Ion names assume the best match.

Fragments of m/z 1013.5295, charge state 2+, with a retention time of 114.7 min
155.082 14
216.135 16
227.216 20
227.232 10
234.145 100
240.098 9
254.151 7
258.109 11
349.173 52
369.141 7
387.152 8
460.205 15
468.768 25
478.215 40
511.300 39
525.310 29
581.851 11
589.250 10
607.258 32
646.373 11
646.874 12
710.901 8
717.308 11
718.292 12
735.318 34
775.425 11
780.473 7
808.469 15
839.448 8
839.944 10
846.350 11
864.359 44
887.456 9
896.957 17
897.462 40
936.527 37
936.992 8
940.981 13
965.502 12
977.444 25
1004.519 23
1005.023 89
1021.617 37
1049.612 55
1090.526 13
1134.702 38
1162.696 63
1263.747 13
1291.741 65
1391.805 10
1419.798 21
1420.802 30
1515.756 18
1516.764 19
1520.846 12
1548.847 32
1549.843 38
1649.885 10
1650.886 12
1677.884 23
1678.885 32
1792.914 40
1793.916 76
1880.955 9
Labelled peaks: 234.145 -> y2+, 1005.023 -> precursor-NH3++, 1793.916 -> b16+ isotope, 1291.741 -> b12+, 1162.696 -> b11+, 1049.612 -> b10+, 349.173 -> y3+, 864.359 -> y7+, 1792.914 -> b16+, 478.215 -> y4+, 511.300 -> b5+, 1134.702 -> a11+, 1549.843 -> b14+ isotope, 1021.617 -> a10+, 936.527 -> b9+, 735.318 -> y6+, 1548.847 -> b14+, 607.258 -> y5+, 1678.885 -> b15+ isotope, 1420.802 -> b13+ isotope, 525.310 -> b10++, 468.768 -> b9++, 977.444 -> y8+, 1677.884 -> b15+, 1004.519 -> precursor-H2O++, 1419.798 -> b13+, 1516.764 -> y13+ isotope, 1515.756 -> y13+, 896.957 -> b16++, 216.135 -> y2-H2O+, 460.205 -> y4-H2O+, 808.469 -> b8+, 155.082 -> b2+, 1263.747 -> a12+, 1090.526 -> y9+, 1650.886 -> a15+ isotope, 1520.846 -> a14+, 646.874 -> b12++ isotope, 718.292 -> y6-NH3+, 581.851 -> b11++, 258.109 -> int EQ, 646.373 -> b12++, 846.350 -> y7-H2O+, 717.308 -> y6-H2O+, 589.250 -> y5-H2O+, 1649.885 -> a15+, 839.944 -> b15++ isotope, 1391.805 -> a13+, 240.098 -> int EQ-H2O, 839.448 -> b15++, 387.152 -> int EQE, 369.141 -> int EQE-H2O, 254.151 -> b3+, 780.473 -> a8+
Best hit: PGVTRPSLQIIEQEEDSK - very strong, 99%
Chemical formula: C86H144N24O32
Calculated monoisotopic mass: 2025.0378 Da
Precursor error: +3.3 ppm
Explained intensity: 91%
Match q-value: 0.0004
Termini: one end was not made by the enzyme
Order taken from the database: P1-G2, T4-R5, P6-L8, S17-K18

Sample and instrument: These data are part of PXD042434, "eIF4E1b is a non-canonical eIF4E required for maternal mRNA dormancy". The analysed material came from Danio rerio. Anti-GFP agarose immunoprecipitation from oocyte or embryo lysates, on-bead tryptic digestion; nanoLC (PepMap C18, 120 min gradient) on Orbitrap Exploris 480 or Orbitrap Eclipse with FAIMS, data-dependent acquisition. The enzyme used for digestion was trypsin. These are HCD spectra.